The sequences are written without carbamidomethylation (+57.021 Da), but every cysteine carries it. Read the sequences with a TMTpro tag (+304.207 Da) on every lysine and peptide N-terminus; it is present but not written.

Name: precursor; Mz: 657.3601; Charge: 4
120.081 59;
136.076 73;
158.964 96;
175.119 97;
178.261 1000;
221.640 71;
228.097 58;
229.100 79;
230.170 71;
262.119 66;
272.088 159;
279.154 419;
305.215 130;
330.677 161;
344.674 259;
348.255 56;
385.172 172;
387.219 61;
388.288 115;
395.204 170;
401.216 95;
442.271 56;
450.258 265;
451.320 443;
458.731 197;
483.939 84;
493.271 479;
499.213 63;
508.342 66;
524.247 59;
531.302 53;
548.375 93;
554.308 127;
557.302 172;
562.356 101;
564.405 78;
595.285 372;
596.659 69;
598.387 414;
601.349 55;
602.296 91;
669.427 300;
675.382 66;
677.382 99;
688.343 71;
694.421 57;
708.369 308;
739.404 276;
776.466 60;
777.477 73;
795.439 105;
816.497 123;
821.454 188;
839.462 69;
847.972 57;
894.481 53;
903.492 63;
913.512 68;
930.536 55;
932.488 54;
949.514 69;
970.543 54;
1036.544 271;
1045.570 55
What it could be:
1. HDMLDKEISQLIAEGYR | high
Mods: only the fixed ones
Molecular formula: C103[13C]14H190N26[15N]4O35S
Error: +1.2 ppm
Intensity explained: 49%
Source protein: DNA repair protein SWI5 homolog (Swi5, Q8K3D3)
Protein positions: 24-40
Neutral mass: 2625.411 Da
Fragment matches: y1 = 175.119, y3 = 395.204, y4 = 524.247, y5 = 595.285, y6 = 708.369, y7 = 821.454, y8 = 949.514, y9 = 1036.544, y13^2+ = 913.512, b1 = 442.271, b1^2+ = 221.640, b2 = 557.302, b2^2+ = 279.154, b3 = 688.343, b3^2+ = 344.674, b4^2+ = 401.216, b5^2+ = 458.731, b6^3+ = 450.258, b7^2+ = 739.404, b7^3+ = 493.271, b9^2+ = 839.462, b10^2+ = 903.492, y8-NH3 = 932.488, b10-H2O^2+ = 894.481, KE internal = 562.356, DKE internal = 677.382, imm Y = 136.076, tag ion = 305.215

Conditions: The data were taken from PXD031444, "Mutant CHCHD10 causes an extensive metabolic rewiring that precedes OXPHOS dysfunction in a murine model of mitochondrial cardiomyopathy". Organism of origin: Mus musculus. Sample details: material: heart. Proteins were digested with trypsin. Note that the data were acquired on Orbitrap Fusion Lumos with HCD fragmentation.